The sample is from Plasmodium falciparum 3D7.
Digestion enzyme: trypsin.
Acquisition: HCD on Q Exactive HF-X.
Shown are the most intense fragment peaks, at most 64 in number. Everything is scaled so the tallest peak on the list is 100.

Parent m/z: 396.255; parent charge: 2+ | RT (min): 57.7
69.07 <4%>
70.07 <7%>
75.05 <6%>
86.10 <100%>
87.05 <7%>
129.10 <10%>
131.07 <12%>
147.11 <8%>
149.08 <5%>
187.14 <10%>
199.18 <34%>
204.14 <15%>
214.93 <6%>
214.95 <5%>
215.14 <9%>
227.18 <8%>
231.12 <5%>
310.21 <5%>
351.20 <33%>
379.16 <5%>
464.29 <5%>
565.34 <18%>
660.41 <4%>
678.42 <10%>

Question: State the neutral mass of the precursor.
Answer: Taking the proton mass 1.00728 off the m/z and then multiplying by 2 gives 790.495 Da.

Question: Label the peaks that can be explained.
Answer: 147.11 [y1 +K], 204.14 [y2 +G], 351.20 [y3 +F], 464.29 [y4 +I], 565.34 [y5 +T], 678.42 [y6 +L], 227.18 [b2 +IL], 129.10 [y1-H2O], 660.41 [y6-H2O], 310.21 [b3-H2O], 199.18 [a2], 187.14 [LT-CO internal], 215.14 [LT internal], 86.10 [imm L/I]

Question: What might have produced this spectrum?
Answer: ILTIFGK, probability 0.98

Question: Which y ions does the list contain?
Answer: y1, y2, y3, y4, y5 and y6.

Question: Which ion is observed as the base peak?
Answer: Ion: imm L/I. m/z: 86.10. Corresponds to the immonium ion of leucine or isoleucine.

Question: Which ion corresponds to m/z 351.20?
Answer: m/z 351.20 corresponds to y3, i.e. the last 3 residues (FGK), charge 1+.

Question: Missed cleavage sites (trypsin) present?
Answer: Missed cleavages: none.